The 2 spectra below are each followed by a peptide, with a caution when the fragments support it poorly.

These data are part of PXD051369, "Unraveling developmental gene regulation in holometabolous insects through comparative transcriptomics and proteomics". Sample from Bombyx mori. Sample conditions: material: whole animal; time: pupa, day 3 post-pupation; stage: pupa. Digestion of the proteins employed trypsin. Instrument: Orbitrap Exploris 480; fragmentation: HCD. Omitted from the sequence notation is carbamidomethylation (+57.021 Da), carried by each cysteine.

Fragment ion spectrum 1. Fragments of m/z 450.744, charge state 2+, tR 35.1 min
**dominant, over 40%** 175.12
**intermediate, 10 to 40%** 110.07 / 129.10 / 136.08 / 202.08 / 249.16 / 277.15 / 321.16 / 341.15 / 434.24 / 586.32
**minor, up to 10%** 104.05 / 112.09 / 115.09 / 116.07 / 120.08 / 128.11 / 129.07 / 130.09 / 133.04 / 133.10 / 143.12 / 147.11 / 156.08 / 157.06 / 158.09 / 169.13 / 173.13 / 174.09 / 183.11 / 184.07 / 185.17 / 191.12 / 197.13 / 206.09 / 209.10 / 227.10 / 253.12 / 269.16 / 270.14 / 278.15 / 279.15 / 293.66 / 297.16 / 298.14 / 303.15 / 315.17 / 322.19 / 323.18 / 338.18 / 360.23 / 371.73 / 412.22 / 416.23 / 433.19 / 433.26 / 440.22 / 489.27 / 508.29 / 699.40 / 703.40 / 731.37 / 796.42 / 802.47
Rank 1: NSLPENVK (0.70) / SNLPDNLK (0.30)
The evidence is split between these peptides.
Marked peaks under the best match: 586.32 is y5, 341.15 is int PEN, 202.08 is b2, 129.10 is y1-H2O, 174.09 is a2, 293.66 is y5^2, 147.11 is y1, 440.22 is int PENV, 360.23 is y3, 130.09 is y1-NH3, 699.40 is y6, 297.16 is b3-H2O, 412.22 is b4, 315.17 is b3, 184.07 is b2-H2O, 298.14 is b3-NH3

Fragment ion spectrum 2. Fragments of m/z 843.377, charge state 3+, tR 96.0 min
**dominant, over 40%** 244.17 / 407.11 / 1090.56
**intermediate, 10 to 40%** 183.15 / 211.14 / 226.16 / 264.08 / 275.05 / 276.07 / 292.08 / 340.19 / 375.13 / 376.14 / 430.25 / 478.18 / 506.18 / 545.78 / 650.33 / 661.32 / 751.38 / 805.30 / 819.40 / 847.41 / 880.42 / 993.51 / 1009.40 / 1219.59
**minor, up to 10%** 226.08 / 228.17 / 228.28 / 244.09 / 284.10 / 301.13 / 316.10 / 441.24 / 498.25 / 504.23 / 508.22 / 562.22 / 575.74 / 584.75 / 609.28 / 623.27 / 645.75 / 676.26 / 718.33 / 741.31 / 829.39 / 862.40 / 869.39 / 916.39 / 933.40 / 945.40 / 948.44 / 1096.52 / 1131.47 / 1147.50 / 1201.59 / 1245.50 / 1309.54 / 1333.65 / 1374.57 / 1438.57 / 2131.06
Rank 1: MCDVKPMM(ox)WNEPLETGYWPK (0.50) / MCDVKPM(ox)MWNEPLETGYWPK (0.50)
The peaks do not settle the modification site.
Marked peaks under the best match: 1090.56 is y9, 244.17 is y2, 407.11 is b3, 292.08 is b2, 430.25 is y3, 751.38 is y6, 880.42 is y7, 183.15 is int PL-CO, 545.78 is y9^2, 276.07 is int CD, 506.18 is b4, 993.51 is y8, 1009.40 is b8, 650.33 is y5, 376.14 is int PMM(ox), 211.14 is int PL, 340.19 is int EPL, 661.32 is int PLETGY, 805.30 is int PMM(ox)WNE, 1219.59 is y10, 264.08 is a2, 478.18 is a4, 375.13 is int CDV, 226.16 is y2-H2O, 1333.65 is y11, 945.40 is b8-CH4SO, 676.26 is int PMM(ox)WN, 1438.57 is b11, 504.23 is int KPMM(ox), 244.09 is int NE, 508.22 is int TGYW, 498.25 is int PLETG, 226.08 is int NE-H2O, 1201.59 is y10-H2O, 301.13 is int WN, 562.22 is int PMM(ox)W, 1374.57 is b11-CH4SO, 228.17 is int VK